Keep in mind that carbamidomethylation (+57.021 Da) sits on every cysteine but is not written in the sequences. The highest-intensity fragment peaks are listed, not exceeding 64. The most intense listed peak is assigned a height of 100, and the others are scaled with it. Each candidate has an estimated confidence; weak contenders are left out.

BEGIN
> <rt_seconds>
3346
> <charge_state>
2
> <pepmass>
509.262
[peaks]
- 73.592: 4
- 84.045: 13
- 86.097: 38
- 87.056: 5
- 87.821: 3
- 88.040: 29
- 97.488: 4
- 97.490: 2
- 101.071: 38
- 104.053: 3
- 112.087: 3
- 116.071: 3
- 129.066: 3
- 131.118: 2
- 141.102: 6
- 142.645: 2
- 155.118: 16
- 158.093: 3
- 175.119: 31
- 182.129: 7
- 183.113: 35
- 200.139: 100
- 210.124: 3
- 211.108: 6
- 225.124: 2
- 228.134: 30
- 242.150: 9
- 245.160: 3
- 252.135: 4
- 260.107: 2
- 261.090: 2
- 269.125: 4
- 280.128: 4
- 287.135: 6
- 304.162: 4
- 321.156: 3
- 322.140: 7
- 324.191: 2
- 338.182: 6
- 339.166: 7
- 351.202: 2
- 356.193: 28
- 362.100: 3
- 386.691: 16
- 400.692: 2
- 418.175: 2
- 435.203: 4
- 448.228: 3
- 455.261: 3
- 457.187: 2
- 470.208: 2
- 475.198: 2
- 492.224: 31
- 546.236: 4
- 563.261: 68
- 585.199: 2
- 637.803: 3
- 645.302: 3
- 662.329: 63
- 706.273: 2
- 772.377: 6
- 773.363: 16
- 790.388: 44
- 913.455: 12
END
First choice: NLQVAGMER - 99%
Matched intensity: 77%; Bonds covered: 7 of 8; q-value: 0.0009; Stretches of unproven order: N1-L2
Peak labels: Imm-E-H2O 84.045 | Imm-L/I 86.097 | a1 87.056 | Imm-Q 101.071 | Imm-M 104.053 | Imm-R-NH3 112.087 | internal AG 129.066 | y1-NH3 158.093 | y1 175.119 | a2 200.139 | b2-H2O 210.124 | b2-NH3 211.108 | b2 228.134 | internal LQ 242.150 | internal AGM 260.107 | internal ME 261.090 | y2-NH3 287.135 | y2 304.162 | b3-H2O 338.182 | b3-NH3 339.166 | b3 356.193 | y7-H2O++ 386.691 | y3-NH3 418.175 | y3 435.203 | b4 455.261 | y4-NH3 475.198 | y4 492.224 | y5-NH3 546.236 | y5 563.261 | y6-NH3 645.302 | y6 662.329 | y7-H2O 772.377 | y7-NH3 773.363 | y7 790.388

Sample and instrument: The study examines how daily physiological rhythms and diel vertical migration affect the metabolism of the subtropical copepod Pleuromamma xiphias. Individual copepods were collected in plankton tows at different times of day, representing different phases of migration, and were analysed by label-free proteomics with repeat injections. Recorded for this sample: organism: Pleuromamma xiphias; material: whole body (single copepod); setting: open ocean, subtropical Atlantic, plankton tow. Digestion protease: trypsin. The instrument in this experiment was Q Exactive; ions were fragmented by HCD.